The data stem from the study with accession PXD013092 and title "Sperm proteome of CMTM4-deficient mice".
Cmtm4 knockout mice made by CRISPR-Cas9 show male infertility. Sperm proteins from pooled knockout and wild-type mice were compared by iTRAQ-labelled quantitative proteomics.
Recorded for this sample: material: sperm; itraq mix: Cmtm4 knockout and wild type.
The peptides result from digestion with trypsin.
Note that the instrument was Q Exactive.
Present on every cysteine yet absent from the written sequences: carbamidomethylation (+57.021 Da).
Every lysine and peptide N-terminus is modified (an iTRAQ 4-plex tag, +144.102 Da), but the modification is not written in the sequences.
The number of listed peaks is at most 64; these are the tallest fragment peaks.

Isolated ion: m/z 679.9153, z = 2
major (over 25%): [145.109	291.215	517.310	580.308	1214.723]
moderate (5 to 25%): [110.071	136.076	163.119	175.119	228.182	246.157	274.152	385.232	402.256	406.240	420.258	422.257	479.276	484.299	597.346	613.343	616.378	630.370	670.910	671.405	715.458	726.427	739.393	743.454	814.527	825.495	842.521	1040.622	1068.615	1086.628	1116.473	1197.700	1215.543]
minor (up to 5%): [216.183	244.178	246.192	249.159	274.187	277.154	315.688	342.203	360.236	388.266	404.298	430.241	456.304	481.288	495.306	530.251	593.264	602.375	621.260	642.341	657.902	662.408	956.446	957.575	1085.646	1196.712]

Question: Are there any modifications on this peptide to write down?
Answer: Modifications to report: none.

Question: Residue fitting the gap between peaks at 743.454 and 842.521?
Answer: The residue matching the gap of 99.067 is valine (V), residue mass 99.068.

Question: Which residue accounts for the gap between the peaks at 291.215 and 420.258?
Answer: The gap equals 129.043 and corresponds to glutamate (E), which has a residue mass of 129.043.

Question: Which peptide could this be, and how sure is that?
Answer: TRVELVPEK
Assignment confidence: secure, 99%
Could also be: n/a

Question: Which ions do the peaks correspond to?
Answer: 291.215: y1 | 420.258: y2 | 517.310: y3 | 616.378: y4 | 957.575: y7 | 246.157: b1 | 402.256: b2 | 630.370: b4 | 315.688: b4(2+) | 743.454: b5 | 842.521: b6 | 1068.615: b8 | 274.187: y1-NH3 | 385.232: b2-NH3 | 484.299: b3-NH3 | 613.343: b4-NH3 | 726.427: b5-NH3 | 825.495: b6-NH3 | 602.375: a4 | 715.458: a5 | 814.527: a6 | 1040.622: a8 | 670.910: precursor-H2O(2+) | 671.405: precursor-NH3(2+) | 342.203: int VEL | 145.109: tag ion